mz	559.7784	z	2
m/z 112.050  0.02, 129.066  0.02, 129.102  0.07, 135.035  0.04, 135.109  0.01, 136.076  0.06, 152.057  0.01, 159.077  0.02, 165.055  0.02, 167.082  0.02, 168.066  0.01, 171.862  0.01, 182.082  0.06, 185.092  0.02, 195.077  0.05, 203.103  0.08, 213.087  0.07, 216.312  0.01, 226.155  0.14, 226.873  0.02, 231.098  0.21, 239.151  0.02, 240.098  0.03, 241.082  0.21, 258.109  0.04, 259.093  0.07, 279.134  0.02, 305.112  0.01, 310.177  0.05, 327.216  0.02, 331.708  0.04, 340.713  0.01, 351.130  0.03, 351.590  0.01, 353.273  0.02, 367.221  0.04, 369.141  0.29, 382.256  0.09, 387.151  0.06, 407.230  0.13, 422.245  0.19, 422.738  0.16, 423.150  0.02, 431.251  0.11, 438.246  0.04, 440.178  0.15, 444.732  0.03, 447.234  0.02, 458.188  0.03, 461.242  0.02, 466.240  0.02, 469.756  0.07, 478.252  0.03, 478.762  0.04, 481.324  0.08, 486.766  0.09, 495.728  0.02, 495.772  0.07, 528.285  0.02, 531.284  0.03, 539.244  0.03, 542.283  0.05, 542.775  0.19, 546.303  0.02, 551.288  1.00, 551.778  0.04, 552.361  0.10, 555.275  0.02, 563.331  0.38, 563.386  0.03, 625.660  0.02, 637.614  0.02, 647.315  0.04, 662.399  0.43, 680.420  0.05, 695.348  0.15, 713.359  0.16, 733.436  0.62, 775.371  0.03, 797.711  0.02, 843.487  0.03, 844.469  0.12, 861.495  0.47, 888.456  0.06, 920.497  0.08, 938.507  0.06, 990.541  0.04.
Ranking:
- TEIQEAHKY: highly likely
Modifications: none
Theoretical neutral mass: 1117.5404 Da
Explained intensity: 9%
Organism: Homo sapiens
Annotation: {"182.082": "y1", "310.177": "y2", "447.234": "y3", "647.315": "y5", "775.371": "y6", "888.456": "y7", "444.732": "y7 2+", "231.098": "b2", "213.087": "b2-H2O", "203.103": "a2", "136.076": "Y immonium"}
Looks chimeric with: EEQAVRPKY/2 at m/z 560.29, with b2 259.093, b3 387.151, y3 407.230, b4 458.188, y4 563.331, y5 662.399, b6 713.359, y6 733.436, y7 861.495, b8 938.507, y8 990.541

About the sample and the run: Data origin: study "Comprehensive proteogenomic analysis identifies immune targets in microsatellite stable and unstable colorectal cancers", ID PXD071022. The sample was sourced from Homo sapiens. Sample conditions: material: primary tumor tissue (sigmoid colon); clinical group: colon adenocarcinoma; extract: HLA class I peptides (W6/32 immunoprecipitation). Protease treatment was omitted before the peptides were measured. The instrument used was Orbitrap Ascend.